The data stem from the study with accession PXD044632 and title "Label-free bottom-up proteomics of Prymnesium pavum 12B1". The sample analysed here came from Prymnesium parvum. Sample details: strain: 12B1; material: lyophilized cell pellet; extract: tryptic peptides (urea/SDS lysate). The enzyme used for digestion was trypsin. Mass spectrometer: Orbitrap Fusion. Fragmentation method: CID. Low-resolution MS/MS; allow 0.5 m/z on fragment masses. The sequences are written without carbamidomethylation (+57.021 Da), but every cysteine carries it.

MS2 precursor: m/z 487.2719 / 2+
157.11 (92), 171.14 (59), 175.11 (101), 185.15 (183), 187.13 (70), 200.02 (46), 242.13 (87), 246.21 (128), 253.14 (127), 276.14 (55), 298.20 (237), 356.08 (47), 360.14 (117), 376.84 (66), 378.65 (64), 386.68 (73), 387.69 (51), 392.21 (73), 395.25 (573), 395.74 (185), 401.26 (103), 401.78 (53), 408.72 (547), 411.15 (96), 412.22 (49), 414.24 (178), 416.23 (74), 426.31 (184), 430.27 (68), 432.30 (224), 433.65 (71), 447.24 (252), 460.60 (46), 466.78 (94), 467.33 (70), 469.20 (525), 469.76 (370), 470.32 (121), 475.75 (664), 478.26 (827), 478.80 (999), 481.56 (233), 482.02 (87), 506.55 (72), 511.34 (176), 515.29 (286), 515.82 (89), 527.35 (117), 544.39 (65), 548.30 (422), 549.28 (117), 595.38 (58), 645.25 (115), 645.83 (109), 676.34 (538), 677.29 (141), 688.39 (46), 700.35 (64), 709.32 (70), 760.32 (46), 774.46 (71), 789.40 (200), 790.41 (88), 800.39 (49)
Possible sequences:
- ALIQTSNAR [0.99]
Theoretical neutral mass: 972.5352 Da
Error: -6.2 ppm
Matched intensity: 39%
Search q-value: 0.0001
Observed mass: 972.529 Da
Order not fixed by the main ion series: A1-L2
Assigned peaks: 175.11 y1 +R, 246.21 y2 +A, 360.14 y3 +N, 447.24 y4 +S, 548.30 y5 +T, 676.34 y6 +Q, 789.40 y7 +I, 395.25 y7^2+, 185.15 b2 +AL, 298.20 b3 +I, 426.31 b4 +Q, 527.35 b5 +T, 430.27 y4-17, 157.11 a2 or y1-18, 478.26 p-18^2+, 549.28 y5 isotope, 677.29 y6 isotope, 790.41 y7 isotope